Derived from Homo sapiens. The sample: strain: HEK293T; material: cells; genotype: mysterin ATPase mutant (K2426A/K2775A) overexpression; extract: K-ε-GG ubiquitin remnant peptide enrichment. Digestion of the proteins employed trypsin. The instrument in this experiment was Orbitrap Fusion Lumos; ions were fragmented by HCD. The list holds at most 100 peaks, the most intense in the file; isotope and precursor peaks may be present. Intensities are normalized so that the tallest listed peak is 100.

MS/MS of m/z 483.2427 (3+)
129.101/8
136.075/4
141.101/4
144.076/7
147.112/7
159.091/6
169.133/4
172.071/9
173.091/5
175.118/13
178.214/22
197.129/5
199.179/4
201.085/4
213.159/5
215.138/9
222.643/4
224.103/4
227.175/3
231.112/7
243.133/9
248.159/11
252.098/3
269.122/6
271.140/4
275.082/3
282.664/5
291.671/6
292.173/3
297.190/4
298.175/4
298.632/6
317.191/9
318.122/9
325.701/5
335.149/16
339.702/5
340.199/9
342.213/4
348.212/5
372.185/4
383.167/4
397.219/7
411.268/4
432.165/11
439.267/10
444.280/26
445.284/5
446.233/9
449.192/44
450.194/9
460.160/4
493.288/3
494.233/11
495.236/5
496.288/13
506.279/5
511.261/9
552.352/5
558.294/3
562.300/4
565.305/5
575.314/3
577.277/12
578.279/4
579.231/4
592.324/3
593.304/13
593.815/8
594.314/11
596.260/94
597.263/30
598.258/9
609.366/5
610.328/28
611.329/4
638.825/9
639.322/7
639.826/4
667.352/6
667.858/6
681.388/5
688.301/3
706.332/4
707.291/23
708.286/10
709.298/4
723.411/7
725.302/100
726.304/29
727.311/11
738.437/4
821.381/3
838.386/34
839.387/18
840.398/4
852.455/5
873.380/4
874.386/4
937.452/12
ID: NGPK[GG]VLEFNC[Carbamidomethyl]R, 99%
PTMs: a diglycine remnant of ubiquitin on K4 and carbamidomethylation on C10; Elemental formula: C61H98N20O19S; Theoretical neutral mass: 1446.7038 Da; Precursor error: +1.7 ppm; Intensity explained: 67%; Protein: Trifunctional purine biosynthetic protein adenosine-3 (GART, P22102); Species: Homo sapiens; Order taken from the database: N1-G2
Annotated peaks:
  175.12 y(1)
  335.15 y(2)
  449.19 y(3)
  596.26 y(4)
  298.63 y(4)(2+)
  725.30 y(5)
  838.39 y(6)
  937.45 y(7)
  638.83 y(9)(2+)
  172.07 b(2)
  269.12 b(3)
  511.26 b(4)
  610.33 b(5)
  723.41 b(6)
  852.46 b(7)
  318.12 y(2)-NH3
  432.17 y(3)-NH3
  579.23 y(4)-NH3
  707.29 y(5)-H2O
  252.10 b(3)-NH3
  494.23 b(4)-NH3
  592.32 b(5)-H2O
  593.30 b(5)-NH3
  144.08 a(2)
  213.16 VL internal
  215.14 LE-CO internal
  243.13 LE internal
  275.08 NC[Carbamidomethyl] internal
  340.20 PK[GG] internal
  342.21 K[GG]V internal
  397.22 GPK[GG] internal
  439.27 PK[GG]V internal
  496.29 GPK[GG]V internal
  552.35 PK[GG]VL internal
  681.39 PK[GG]VLE internal
  450.19 y(3) 13C
  495.24 b(4)-NH3 13C
  597.26 y(4) 13C
  611.33 b(5) 13C
  639.32 y(9)(2+) 13C
  639.83 y(9)(2+) 13C2
  726.30 y(5) 13C
  727.31 y(5) 13C2
  839.39 y(6) 13C
  840.40 y(6) 13C2